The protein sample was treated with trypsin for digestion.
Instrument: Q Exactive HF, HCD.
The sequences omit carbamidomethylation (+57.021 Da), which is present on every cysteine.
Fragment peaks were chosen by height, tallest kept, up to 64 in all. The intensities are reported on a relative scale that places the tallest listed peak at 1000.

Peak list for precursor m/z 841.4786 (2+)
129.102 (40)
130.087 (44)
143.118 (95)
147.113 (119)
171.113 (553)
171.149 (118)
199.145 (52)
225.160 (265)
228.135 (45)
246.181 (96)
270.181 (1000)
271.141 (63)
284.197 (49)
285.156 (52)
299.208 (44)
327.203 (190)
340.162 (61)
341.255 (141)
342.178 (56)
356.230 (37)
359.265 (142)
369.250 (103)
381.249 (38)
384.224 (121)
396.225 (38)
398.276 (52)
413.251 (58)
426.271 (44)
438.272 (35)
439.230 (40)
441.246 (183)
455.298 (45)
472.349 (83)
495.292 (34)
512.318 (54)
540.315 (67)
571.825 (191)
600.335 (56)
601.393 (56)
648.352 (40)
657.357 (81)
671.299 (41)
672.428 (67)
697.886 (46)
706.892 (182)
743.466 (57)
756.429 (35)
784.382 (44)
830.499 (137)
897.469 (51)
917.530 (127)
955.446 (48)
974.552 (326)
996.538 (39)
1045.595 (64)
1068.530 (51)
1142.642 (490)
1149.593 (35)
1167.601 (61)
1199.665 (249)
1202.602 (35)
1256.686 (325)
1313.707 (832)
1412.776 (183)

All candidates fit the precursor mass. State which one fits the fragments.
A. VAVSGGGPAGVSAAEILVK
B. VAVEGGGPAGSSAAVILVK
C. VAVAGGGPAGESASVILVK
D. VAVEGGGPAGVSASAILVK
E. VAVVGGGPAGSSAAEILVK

Candidate E: VAVVGGGPAGSSAAEILVK. b and y ions matched: 13 for A, 9 for B, 9 for C, 9 for D and 26 for E.

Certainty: very high
Fragment assignments: {"129.10": "y1-H2O", "130.09": "y1-NH3", "143.12": "a2", "147.11": "y1", "171.11": "b2", "171.15": "VV-CO internal", "199.15": "VV internal", "246.18": "y2", "270.18": "b3", "271.14": "VGGG internal", "327.20": "AVVG internal", "341.26": "y3-H2O", "359.27": "y3", "369.25": "b4", "398.28": "a5", "426.27": "b5", "472.35": "y4", "512.32": "a7", "540.32": "b7", "571.83": "y12++", "600.34": "y13++", "601.39": "y5", "648.35": "y15-H2O++", "657.36": "y15++", "672.43": "y6", "697.89": "y16-H2O++", "706.89": "y16++", "743.47": "y7", "756.43": "y17++", "830.50": "y8", "917.53": "y9", "974.55": "y10", "1045.60": "y11", "1142.64": "y12", "1199.67": "y13", "1256.69": "y14", "1313.71": "y15", "1412.78": "y16"}